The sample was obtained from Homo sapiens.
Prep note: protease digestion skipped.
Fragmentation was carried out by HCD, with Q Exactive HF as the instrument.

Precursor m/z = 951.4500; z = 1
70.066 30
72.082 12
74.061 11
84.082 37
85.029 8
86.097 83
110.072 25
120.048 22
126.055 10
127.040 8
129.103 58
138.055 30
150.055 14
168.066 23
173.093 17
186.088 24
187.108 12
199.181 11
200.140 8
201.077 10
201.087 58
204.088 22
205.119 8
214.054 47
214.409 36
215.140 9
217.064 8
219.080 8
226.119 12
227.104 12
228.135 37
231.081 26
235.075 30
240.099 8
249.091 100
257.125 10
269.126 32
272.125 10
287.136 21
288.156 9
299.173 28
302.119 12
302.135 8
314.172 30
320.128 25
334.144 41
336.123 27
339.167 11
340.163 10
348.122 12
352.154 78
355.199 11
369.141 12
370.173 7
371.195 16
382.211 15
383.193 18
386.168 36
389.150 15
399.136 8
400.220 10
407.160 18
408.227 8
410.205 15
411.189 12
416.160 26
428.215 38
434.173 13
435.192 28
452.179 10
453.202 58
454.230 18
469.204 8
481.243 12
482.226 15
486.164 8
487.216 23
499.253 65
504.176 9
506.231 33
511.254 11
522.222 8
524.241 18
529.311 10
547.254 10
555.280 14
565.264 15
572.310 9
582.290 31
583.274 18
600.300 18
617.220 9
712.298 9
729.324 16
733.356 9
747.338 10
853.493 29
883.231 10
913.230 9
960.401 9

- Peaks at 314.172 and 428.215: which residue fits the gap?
  Here the gap is 114.043, a match for asparagine (N) with its residue mass of 114.043.

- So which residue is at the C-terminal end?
  The residue is valine (V).

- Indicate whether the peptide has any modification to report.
  Yes, specifically oxidation on M7.

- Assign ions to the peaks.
  205.12 (y2), 352.15 (y3), 453.20 (y4), 524.24 (y5), 201.09 (b2), 314.17 (b3), 428.22 (b4), 499.25 (b5), 600.30 (b6), 747.34 (b7), 187.11 (y2-H2O), 288.16 (y3-CH4SO), 334.14 (y3-H2O), 435.19 (y4-H2O), 506.23 (y5-H2O), 733.36 (y7-H2O), 410.21 (b4-H2O), 411.19 (b4-NH3), 481.24 (b5-H2O), 482.23 (b5-NH3), 582.29 (b6-H2O), 583.27 (b6-NH3), 729.32 (b7-H2O), 173.09 (a2), 400.22 (a4), 572.31 (a6), 269.13 (internal NAT-H2O), 287.14 (internal NAT), 299.17 (internal INA), 302.12 (internal ATM[+15.9949]-H2O), 320.13 (internal ATM[+15.9949]), 336.12 (internal TM[+15.9949]S), 407.16 (internal ATM[+15.9949]S), 434.17 (internal NATM[+15.9949]), 72.08 (immonium V), 74.06 (immonium T), 86.10 (immonium L/I)

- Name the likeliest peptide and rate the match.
  AEINATM[+15.9949]SV (near certain)

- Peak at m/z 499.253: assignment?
  mz=499.253; ion=b5; description=the first 5 residues (AEINA), charge 1+

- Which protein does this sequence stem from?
  Septin-11 (SEPTIN11, Q9NVA2), residues 222 to 230.